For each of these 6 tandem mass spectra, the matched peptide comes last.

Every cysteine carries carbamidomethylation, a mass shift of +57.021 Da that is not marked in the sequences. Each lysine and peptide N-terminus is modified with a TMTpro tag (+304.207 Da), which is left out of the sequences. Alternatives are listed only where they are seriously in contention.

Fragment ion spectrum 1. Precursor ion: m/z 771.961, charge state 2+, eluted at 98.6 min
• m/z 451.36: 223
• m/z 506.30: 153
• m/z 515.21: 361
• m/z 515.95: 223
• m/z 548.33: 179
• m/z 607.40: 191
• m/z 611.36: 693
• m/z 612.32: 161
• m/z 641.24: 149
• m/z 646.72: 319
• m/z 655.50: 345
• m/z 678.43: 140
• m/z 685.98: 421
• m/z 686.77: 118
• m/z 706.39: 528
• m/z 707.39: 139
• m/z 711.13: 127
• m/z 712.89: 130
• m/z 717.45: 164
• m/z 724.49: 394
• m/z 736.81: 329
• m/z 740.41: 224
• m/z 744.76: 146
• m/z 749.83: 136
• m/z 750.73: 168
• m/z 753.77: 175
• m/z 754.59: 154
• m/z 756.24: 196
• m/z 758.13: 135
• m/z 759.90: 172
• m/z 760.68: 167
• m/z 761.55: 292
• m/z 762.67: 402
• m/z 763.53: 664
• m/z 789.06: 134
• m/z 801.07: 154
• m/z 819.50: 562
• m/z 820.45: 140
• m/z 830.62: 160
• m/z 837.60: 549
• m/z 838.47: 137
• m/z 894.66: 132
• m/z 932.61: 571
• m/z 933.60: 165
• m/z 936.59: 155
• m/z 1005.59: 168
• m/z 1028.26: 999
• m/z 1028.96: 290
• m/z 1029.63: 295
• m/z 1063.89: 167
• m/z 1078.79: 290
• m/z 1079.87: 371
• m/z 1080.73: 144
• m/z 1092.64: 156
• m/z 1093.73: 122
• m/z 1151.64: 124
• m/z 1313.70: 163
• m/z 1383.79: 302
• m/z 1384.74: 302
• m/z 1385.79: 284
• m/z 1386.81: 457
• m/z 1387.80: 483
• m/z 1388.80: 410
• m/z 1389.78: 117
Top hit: SNTVLICK
Match confidence: 0.99
Calculated mass: 1541.9096 Da
Explained intensity: 33%
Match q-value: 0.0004
Species: Homo sapiens
Annotation:
• m/z 451.36: 223 <y1>
• m/z 506.30: 153 <b2>
• m/z 515.21: 361 <none>
• m/z 515.95: 223 <none>
• m/z 548.33: 179 <none>
• m/z 607.40: 191 <b3>
• m/z 611.36: 693 <y2>
• m/z 612.32: 161 <y2 M+1>
• m/z 641.24: 149 <none>
• m/z 646.72: 319 <none>
• m/z 655.50: 345 <none>
• m/z 678.43: 140 <a4>
• m/z 685.98: 421 <none>
• m/z 686.77: 118 <none>
• m/z 706.39: 528 <b4>
• m/z 707.39: 139 <none>
• m/z 711.13: 127 <none>
• m/z 712.89: 130 <none>
• m/z 717.45: 164 <none>
• m/z 724.49: 394 <y3>
• m/z 736.81: 329 <none>
• m/z 740.41: 224 <none>
• m/z 744.76: 146 <none>
• m/z 749.83: 136 <none>
• m/z 750.73: 168 <none>
• m/z 753.77: 175 <none>
• m/z 754.59: 154 <none>
• m/z 756.24: 196 <none>
• m/z 758.13: 135 <none>
• m/z 759.90: 172 <none>
• m/z 760.68: 167 <none>
• m/z 761.55: 292 <none>
• m/z 762.67: 402 <prec-18^2+>
• m/z 763.53: 664 <none>
• m/z 789.06: 134 <none>
• m/z 801.07: 154 <none>
• m/z 819.50: 562 <b5>
• m/z 820.45: 140 <b5 M+1>
• m/z 830.62: 160 <none>
• m/z 837.60: 549 <y4>
• m/z 838.47: 137 <y4 M+1>
• m/z 894.66: 132 <none>
• m/z 932.61: 571 <b6>
• m/z 933.60: 165 <b6 M+1>
• m/z 936.59: 155 <y5>
• m/z 1005.59: 168 <none>
• m/z 1028.26: 999 <none>
• m/z 1028.96: 290 <none>
• m/z 1029.63: 295 <none>
• m/z 1063.89: 167 <none>
• m/z 1078.79: 290 <none>
• m/z 1079.87: 371 <none>
• m/z 1080.73: 144 <none>
• m/z 1092.64: 156 <b7>
• m/z 1093.73: 122 <b7 M+1>
• m/z 1151.64: 124 <y7>
• m/z 1313.70: 163 <none>
• m/z 1383.79: 302 <none>
• m/z 1384.74: 302 <none>
• m/z 1385.79: 284 <none>
• m/z 1386.81: 457 <none>
• m/z 1387.80: 483 <none>
• m/z 1388.80: 410 <none>
• m/z 1389.78: 117 <none>

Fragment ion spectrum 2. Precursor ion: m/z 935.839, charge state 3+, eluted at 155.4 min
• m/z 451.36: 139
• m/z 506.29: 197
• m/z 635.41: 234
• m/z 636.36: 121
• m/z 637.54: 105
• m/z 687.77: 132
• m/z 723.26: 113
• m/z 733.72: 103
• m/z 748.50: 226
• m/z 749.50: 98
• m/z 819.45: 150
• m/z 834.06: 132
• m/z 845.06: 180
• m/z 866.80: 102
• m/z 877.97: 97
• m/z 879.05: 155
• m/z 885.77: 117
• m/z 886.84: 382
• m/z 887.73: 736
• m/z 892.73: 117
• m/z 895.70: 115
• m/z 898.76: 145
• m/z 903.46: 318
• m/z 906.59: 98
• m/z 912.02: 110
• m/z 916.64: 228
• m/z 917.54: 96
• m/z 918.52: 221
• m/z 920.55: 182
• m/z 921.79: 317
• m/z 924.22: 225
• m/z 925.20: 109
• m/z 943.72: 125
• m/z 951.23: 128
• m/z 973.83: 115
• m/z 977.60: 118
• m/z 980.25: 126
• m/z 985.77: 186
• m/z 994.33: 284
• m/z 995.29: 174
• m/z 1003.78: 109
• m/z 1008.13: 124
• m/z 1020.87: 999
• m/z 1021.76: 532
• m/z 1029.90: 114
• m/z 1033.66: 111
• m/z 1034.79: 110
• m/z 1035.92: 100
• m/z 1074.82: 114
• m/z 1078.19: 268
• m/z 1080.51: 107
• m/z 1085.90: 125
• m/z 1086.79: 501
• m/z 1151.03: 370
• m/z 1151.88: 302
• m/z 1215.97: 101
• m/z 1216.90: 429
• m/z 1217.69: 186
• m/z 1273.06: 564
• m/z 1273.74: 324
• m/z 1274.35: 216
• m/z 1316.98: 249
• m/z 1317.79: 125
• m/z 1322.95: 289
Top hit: LQVIQCIDVAEQALTALEMLSR
Match confidence: 0.90
Calculated mass: 2804.5101 Da
Explained intensity: 31%
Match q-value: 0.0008
Species: Homo sapiens
Annotation:
• m/z 451.36: 139 <none>
• m/z 506.29: 197 <y4>
• m/z 635.41: 234 <y5>
• m/z 636.36: 121 <y5 M+1>
• m/z 637.54: 105 <none>
• m/z 687.77: 132 <none>
• m/z 723.26: 113 <none>
• m/z 733.72: 103 <none>
• m/z 748.50: 226 <y6>
• m/z 749.50: 98 <y6 M+1>
• m/z 819.45: 150 <y7>
• m/z 834.06: 132 <none>
• m/z 845.06: 180 <none>
• m/z 866.80: 102 <none>
• m/z 877.97: 97 <none>
• m/z 879.05: 155 <none>
• m/z 885.77: 117 <none>
• m/z 886.84: 382 <b5 or b13^2+>
• m/z 887.73: 736 <none>
• m/z 892.73: 117 <none>
• m/z 895.70: 115 <none>
• m/z 898.76: 145 <none>
• m/z 903.46: 318 <none>
• m/z 906.59: 98 <none>
• m/z 912.02: 110 <none>
• m/z 916.64: 228 <none>
• m/z 917.54: 96 <none>
• m/z 918.52: 221 <none>
• m/z 920.55: 182 <y8>
• m/z 921.79: 317 <none>
• m/z 924.22: 225 <none>
• m/z 925.20: 109 <none>
• m/z 943.72: 125 <b14^2+>
• m/z 951.23: 128 <none>
• m/z 973.83: 115 <none>
• m/z 977.60: 118 <none>
• m/z 980.25: 126 <none>
• m/z 985.77: 186 <none>
• m/z 994.33: 284 <b15^2+>
• m/z 995.29: 174 <none>
• m/z 1003.78: 109 <none>
• m/z 1008.13: 124 <none>
• m/z 1020.87: 999 <b16-18^2+>
• m/z 1021.76: 532 <none>
• m/z 1029.90: 114 <b16^2+>
• m/z 1033.66: 111 <y9>
• m/z 1034.79: 110 <none>
• m/z 1035.92: 100 <none>
• m/z 1074.82: 114 <none>
• m/z 1078.19: 268 <none>
• m/z 1080.51: 107 <none>
• m/z 1085.90: 125 <none>
• m/z 1086.79: 501 <none>
• m/z 1151.03: 370 <b18^2+>
• m/z 1151.88: 302 <none>
• m/z 1215.97: 101 <none>
• m/z 1216.90: 429 <none>
• m/z 1217.69: 186 <none>
• m/z 1273.06: 564 <b20^2+>
• m/z 1273.74: 324 <none>
• m/z 1274.35: 216 <none>
• m/z 1316.98: 249 <none>
• m/z 1317.79: 125 <none>
• m/z 1322.95: 289 <none>

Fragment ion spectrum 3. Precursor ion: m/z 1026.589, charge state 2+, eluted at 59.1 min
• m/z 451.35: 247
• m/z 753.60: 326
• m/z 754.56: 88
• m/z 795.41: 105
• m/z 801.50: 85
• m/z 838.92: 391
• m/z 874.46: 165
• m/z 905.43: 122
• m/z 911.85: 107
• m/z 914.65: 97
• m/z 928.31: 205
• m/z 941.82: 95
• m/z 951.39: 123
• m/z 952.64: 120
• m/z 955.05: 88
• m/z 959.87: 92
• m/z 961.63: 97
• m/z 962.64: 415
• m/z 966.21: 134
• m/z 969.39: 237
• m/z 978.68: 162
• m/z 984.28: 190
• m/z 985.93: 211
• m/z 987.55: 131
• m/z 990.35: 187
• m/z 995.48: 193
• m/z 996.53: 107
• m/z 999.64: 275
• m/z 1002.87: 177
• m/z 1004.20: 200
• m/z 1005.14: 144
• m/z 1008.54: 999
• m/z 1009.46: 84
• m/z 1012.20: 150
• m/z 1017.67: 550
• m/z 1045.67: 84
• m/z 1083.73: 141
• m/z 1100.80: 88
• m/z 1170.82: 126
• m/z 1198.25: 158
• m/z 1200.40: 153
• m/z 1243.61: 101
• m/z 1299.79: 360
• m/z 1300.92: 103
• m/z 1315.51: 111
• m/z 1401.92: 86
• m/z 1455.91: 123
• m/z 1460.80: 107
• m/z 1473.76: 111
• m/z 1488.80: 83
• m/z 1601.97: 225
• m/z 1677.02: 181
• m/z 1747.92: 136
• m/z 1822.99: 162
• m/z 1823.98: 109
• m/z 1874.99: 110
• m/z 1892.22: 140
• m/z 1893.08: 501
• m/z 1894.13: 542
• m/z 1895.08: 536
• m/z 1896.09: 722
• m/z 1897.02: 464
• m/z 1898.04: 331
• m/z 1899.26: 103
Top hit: ASTSKSESSQK
Match confidence: 0.99
Calculated mass: 2051.1680 Da
Explained intensity: 24%
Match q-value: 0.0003
Species: Homo sapiens
Annotation:
• m/z 451.35: 247 <y1>
• m/z 753.60: 326 <y4>
• m/z 754.56: 88 <y4 M+1>
• m/z 795.41: 105 <none>
• m/z 801.50: 85 <b10^2+>
• m/z 838.92: 391 <y10^2+>
• m/z 874.46: 165 <none>
• m/z 905.43: 122 <none>
• m/z 911.85: 107 <none>
• m/z 914.65: 97 <none>
• m/z 928.31: 205 <none>
• m/z 941.82: 95 <none>
• m/z 951.39: 123 <none>
• m/z 952.64: 120 <none>
• m/z 955.05: 88 <none>
• m/z 959.87: 92 <none>
• m/z 961.63: 97 <none>
• m/z 962.64: 415 <none>
• m/z 966.21: 134 <none>
• m/z 969.39: 237 <none>
• m/z 978.68: 162 <none>
• m/z 984.28: 190 <none>
• m/z 985.93: 211 <none>
• m/z 987.55: 131 <none>
• m/z 990.35: 187 <none>
• m/z 995.48: 193 <none>
• m/z 996.53: 107 <none>
• m/z 999.64: 275 <none>
• m/z 1002.87: 177 <none>
• m/z 1004.20: 200 <none>
• m/z 1005.14: 144 <none>
• m/z 1008.54: 999 <none>
• m/z 1009.46: 84 <none>
• m/z 1012.20: 150 <none>
• m/z 1017.67: 550 <prec-18^2+>
• m/z 1045.67: 84 <none>
• m/z 1083.73: 141 <b5>
• m/z 1100.80: 88 <none>
• m/z 1170.82: 126 <b6>
• m/z 1198.25: 158 <none>
• m/z 1200.40: 153 <none>
• m/z 1243.61: 101 <none>
• m/z 1299.79: 360 <b7>
• m/z 1300.92: 103 <b7 M+1>
• m/z 1315.51: 111 <none>
• m/z 1401.92: 86 <y7>
• m/z 1455.91: 123 <b9-18>
• m/z 1460.80: 107 <none>
• m/z 1473.76: 111 <b9>
• m/z 1488.80: 83 <y8>
• m/z 1601.97: 225 <b10>
• m/z 1677.02: 181 <y10>
• m/z 1747.92: 136 <none>
• m/z 1822.99: 162 <none>
• m/z 1823.98: 109 <none>
• m/z 1874.99: 110 <none>
• m/z 1892.22: 140 <none>
• m/z 1893.08: 501 <none>
• m/z 1894.13: 542 <none>
• m/z 1895.08: 536 <none>
• m/z 1896.09: 722 <none>
• m/z 1897.02: 464 <none>
• m/z 1898.04: 331 <none>
• m/z 1899.26: 103 <none>

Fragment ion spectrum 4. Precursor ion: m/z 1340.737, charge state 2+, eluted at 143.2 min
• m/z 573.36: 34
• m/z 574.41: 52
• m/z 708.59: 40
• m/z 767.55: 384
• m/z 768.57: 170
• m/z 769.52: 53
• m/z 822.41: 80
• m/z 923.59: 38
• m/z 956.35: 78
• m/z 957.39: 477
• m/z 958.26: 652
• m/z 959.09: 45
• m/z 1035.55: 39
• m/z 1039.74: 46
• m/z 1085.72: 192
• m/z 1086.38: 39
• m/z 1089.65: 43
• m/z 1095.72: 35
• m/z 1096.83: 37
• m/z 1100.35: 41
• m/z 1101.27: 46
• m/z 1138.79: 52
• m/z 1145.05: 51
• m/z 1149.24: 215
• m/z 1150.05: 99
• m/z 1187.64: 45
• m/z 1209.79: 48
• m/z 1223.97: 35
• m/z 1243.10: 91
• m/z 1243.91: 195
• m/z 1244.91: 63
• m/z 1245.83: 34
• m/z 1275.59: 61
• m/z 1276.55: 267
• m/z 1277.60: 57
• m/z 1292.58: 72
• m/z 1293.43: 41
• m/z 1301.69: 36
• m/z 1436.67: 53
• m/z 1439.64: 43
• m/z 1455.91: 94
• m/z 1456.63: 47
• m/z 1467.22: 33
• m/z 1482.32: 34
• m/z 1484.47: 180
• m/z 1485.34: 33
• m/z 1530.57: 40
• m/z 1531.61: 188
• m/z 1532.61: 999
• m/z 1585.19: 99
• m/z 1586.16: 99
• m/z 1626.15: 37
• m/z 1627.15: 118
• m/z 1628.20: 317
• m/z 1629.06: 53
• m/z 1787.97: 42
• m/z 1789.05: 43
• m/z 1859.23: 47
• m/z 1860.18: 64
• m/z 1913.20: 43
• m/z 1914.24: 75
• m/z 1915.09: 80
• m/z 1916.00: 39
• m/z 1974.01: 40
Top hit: QCNDAPVSVLQEDIVGSLK
Match confidence: 0.90
Calculated mass: 2679.4399 Da
Explained intensity: 7%
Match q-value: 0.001
Species: Homo sapiens
Annotation:
• m/z 573.36: 34 <none>
• m/z 574.41: 52 <none>
• m/z 708.59: 40 <y4>
• m/z 767.55: 384 <none>
• m/z 768.57: 170 <none>
• m/z 769.52: 53 <none>
• m/z 822.41: 80 <b4>
• m/z 923.59: 38 <none>
• m/z 956.35: 78 <none>
• m/z 957.39: 477 <none>
• m/z 958.26: 652 <none>
• m/z 959.09: 45 <none>
• m/z 1035.55: 39 <y7>
• m/z 1039.74: 46 <none>
• m/z 1085.72: 192 <none>
• m/z 1086.38: 39 <none>
• m/z 1089.65: 43 <b7>
• m/z 1095.72: 35 <none>
• m/z 1096.83: 37 <none>
• m/z 1100.35: 41 <none>
• m/z 1101.27: 46 <none>
• m/z 1138.79: 52 <none>
• m/z 1145.05: 51 <none>
• m/z 1149.24: 215 <none>
• m/z 1150.05: 99 <none>
• m/z 1187.64: 45 <none>
• m/z 1209.79: 48 <none>
• m/z 1223.97: 35 <none>
• m/z 1243.10: 91 <none>
• m/z 1243.91: 195 <none>
• m/z 1244.91: 63 <none>
• m/z 1245.83: 34 <none>
• m/z 1275.59: 61 <b9>
• m/z 1276.55: 267 <none>
• m/z 1277.60: 57 <none>
• m/z 1292.58: 72 <none>
• m/z 1293.43: 41 <none>
• m/z 1301.69: 36 <none>
• m/z 1436.67: 53 <none>
• m/z 1439.64: 43 <none>
• m/z 1455.91: 94 <none>
• m/z 1456.63: 47 <none>
• m/z 1467.22: 33 <none>
• m/z 1482.32: 34 <none>
• m/z 1484.47: 180 <none>
• m/z 1485.34: 33 <none>
• m/z 1530.57: 40 <none>
• m/z 1531.61: 188 <none>
• m/z 1532.61: 999 <none>
• m/z 1585.19: 99 <none>
• m/z 1586.16: 99 <none>
• m/z 1626.15: 37 <none>
• m/z 1627.15: 118 <none>
• m/z 1628.20: 317 <none>
• m/z 1629.06: 53 <none>
• m/z 1787.97: 42 <y14>
• m/z 1789.05: 43 <y14 M+1>
• m/z 1859.23: 47 <y15>
• m/z 1860.18: 64 <y15 M+1>
• m/z 1913.20: 43 <none>
• m/z 1914.24: 75 <none>
• m/z 1915.09: 80 <none>
• m/z 1916.00: 39 <none>
• m/z 1974.01: 40 <y16>

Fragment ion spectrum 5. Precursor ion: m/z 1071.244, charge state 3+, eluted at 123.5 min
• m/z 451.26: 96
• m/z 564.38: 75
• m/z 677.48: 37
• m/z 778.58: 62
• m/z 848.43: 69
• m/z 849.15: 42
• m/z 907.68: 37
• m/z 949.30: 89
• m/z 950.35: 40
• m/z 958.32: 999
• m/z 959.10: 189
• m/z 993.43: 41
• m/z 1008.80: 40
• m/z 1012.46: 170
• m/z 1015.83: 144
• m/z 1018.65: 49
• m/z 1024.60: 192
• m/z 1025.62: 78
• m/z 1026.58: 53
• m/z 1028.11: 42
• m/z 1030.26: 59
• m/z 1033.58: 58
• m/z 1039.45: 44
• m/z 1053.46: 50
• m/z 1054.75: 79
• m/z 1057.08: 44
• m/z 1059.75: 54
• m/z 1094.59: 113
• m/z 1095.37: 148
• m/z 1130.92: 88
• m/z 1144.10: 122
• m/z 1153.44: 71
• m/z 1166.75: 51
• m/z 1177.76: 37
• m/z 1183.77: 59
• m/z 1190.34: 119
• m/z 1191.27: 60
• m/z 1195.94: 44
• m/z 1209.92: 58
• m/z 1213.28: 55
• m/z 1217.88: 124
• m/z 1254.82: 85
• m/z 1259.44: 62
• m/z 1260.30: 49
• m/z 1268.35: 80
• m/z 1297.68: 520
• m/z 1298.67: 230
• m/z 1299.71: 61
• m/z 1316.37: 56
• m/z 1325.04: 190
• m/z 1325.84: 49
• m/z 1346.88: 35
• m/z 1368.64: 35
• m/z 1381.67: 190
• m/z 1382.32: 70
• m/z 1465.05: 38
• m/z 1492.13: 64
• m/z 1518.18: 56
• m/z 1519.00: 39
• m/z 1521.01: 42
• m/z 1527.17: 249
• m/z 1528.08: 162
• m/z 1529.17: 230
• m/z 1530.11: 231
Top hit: GASSSTNDASDPTTKEFETLIK
Match confidence: 0.99
Calculated mass: 3210.7078 Da
Explained intensity: 47%
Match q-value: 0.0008
Species: Homo sapiens
Annotation:
• m/z 451.26: 96 <y1>
• m/z 564.38: 75 <y2>
• m/z 677.48: 37 <none>
• m/z 778.58: 62 <y4>
• m/z 848.43: 69 <none>
• m/z 849.15: 42 <none>
• m/z 907.68: 37 <y5>
• m/z 949.30: 89 <y11-18^2+>
• m/z 950.35: 40 <none>
• m/z 958.32: 999 <y11^2+>
• m/z 959.10: 189 <none>
• m/z 993.43: 41 <none>
• m/z 1008.80: 40 <none>
• m/z 1012.46: 170 <none>
• m/z 1015.83: 144 <y12^2+>
• m/z 1018.65: 49 <none>
• m/z 1024.60: 192 <b8>
• m/z 1025.62: 78 <b8 M+1>
• m/z 1026.58: 53 <none>
• m/z 1028.11: 42 <none>
• m/z 1030.26: 59 <none>
• m/z 1033.58: 58 <none>
• m/z 1039.45: 44 <none>
• m/z 1053.46: 50 <none>
• m/z 1054.75: 79 <y6>
• m/z 1057.08: 44 <none>
• m/z 1059.75: 54 <none>
• m/z 1094.59: 113 <y14^2+>
• m/z 1095.37: 148 <none>
• m/z 1130.92: 88 <none>
• m/z 1144.10: 122 <none>
• m/z 1153.44: 71 <none>
• m/z 1166.75: 51 <y7-17>
• m/z 1177.76: 37 <none>
• m/z 1183.77: 59 <y7>
• m/z 1190.34: 119 <none>
• m/z 1191.27: 60 <none>
• m/z 1195.94: 44 <none>
• m/z 1209.92: 58 <none>
• m/z 1213.28: 55 <none>
• m/z 1217.88: 124 <b18^2+>
• m/z 1254.82: 85 <none>
• m/z 1259.44: 62 <none>
• m/z 1260.30: 49 <none>
• m/z 1268.35: 80 <b19^2+>
• m/z 1297.68: 520 <b11>
• m/z 1298.67: 230 <b11 M+1>
• m/z 1299.71: 61 <none>
• m/z 1316.37: 56 <none>
• m/z 1325.04: 190 <b20^2+>
• m/z 1325.84: 49 <none>
• m/z 1346.88: 35 <y19^2+>
• m/z 1368.64: 35 <none>
• m/z 1381.67: 190 <none>
• m/z 1382.32: 70 <none>
• m/z 1465.05: 38 <none>
• m/z 1492.13: 64 <none>
• m/z 1518.18: 56 <none>
• m/z 1519.00: 39 <none>
• m/z 1521.01: 42 <none>
• m/z 1527.17: 249 <none>
• m/z 1528.08: 162 <none>
• m/z 1529.17: 230 <none>
• m/z 1530.11: 231 <none>

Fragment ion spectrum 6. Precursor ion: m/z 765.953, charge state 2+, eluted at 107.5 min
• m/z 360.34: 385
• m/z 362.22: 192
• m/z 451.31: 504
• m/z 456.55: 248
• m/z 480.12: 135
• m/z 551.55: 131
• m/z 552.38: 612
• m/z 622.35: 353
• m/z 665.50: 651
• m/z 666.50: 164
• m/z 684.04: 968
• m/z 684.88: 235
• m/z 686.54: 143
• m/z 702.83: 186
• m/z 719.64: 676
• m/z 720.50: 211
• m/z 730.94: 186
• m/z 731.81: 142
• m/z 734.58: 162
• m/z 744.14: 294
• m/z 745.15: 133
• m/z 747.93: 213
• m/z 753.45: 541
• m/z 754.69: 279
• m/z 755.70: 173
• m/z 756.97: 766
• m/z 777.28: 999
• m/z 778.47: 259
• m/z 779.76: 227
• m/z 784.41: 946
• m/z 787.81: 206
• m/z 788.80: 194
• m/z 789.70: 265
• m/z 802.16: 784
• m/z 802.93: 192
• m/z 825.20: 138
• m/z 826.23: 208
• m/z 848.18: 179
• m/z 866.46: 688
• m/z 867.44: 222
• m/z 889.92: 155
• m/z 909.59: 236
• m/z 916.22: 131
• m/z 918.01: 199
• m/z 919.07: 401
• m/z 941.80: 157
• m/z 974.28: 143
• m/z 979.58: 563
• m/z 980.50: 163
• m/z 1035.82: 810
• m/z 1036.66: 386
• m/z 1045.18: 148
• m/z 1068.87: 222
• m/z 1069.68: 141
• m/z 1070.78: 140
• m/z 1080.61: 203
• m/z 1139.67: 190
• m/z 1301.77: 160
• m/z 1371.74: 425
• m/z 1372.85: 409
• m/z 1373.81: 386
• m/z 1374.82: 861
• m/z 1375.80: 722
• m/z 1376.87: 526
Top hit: STEMILTK
Match confidence: 0.99
Calculated mass: 1529.8984 Da
Explained intensity: 27%
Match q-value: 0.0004
Species: Homo sapiens
Annotation:
• m/z 360.34: 385 <none>
• m/z 362.22: 192 <none>
• m/z 451.31: 504 <y1>
• m/z 456.55: 248 <none>
• m/z 480.12: 135 <none>
• m/z 551.55: 131 <none>
• m/z 552.38: 612 <y2>
• m/z 622.35: 353 <b3>
• m/z 665.50: 651 <y3>
• m/z 666.50: 164 <y3 M+1>
• m/z 684.04: 968 <none>
• m/z 684.88: 235 <none>
• m/z 686.54: 143 <none>
• m/z 702.83: 186 <none>
• m/z 719.64: 676 <none>
• m/z 720.50: 211 <none>
• m/z 730.94: 186 <none>
• m/z 731.81: 142 <none>
• m/z 734.58: 162 <none>
• m/z 744.14: 294 <none>
• m/z 745.15: 133 <none>
• m/z 747.93: 213 <none>
• m/z 753.45: 541 <b4>
• m/z 754.69: 279 <none>
• m/z 755.70: 173 <none>
• m/z 756.97: 766 <prec-18^2+>
• m/z 777.28: 999 <none>
• m/z 778.47: 259 <none>
• m/z 779.76: 227 <none>
• m/z 784.41: 946 <none>
• m/z 787.81: 206 <none>
• m/z 788.80: 194 <none>
• m/z 789.70: 265 <none>
• m/z 802.16: 784 <none>
• m/z 802.93: 192 <none>
• m/z 825.20: 138 <none>
• m/z 826.23: 208 <none>
• m/z 848.18: 179 <none>
• m/z 866.46: 688 <b5>
• m/z 867.44: 222 <b5 M+1>
• m/z 889.92: 155 <none>
• m/z 909.59: 236 <y5>
• m/z 916.22: 131 <none>
• m/z 918.01: 199 <none>
• m/z 919.07: 401 <none>
• m/z 941.80: 157 <none>
• m/z 974.28: 143 <none>
• m/z 979.58: 563 <b6>
• m/z 980.50: 163 <b6 M+1>
• m/z 1035.82: 810 <none>
• m/z 1036.66: 386 <none>
• m/z 1045.18: 148 <none>
• m/z 1068.87: 222 <none>
• m/z 1069.68: 141 <none>
• m/z 1070.78: 140 <none>
• m/z 1080.61: 203 <b7>
• m/z 1139.67: 190 <y7>
• m/z 1301.77: 160 <none>
• m/z 1371.74: 425 <none>
• m/z 1372.85: 409 <none>
• m/z 1373.81: 386 <none>
• m/z 1374.82: 861 <none>
• m/z 1375.80: 722 <none>
• m/z 1376.87: 526 <none>

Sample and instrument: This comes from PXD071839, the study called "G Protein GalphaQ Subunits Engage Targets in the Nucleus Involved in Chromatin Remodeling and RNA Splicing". The sample under study is from Homo sapiens. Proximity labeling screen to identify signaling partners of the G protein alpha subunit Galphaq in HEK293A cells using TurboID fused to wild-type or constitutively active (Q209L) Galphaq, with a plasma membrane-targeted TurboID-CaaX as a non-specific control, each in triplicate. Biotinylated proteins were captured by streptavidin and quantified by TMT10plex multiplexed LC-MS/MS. Conditions of this sample: strain: HEK293A; material: cells; extract: streptavidin pulldown of biotinylated proteins; multiplexed conditions: Galphaq(Q209L)-TurboID, Galphaq(wild type)-TurboID, TurboID-CaaX control. Digestion enzyme: trypsin. Acquisition: CID on Orbitrap Fusion. Fragment m/z values are accurate only to about 0.5.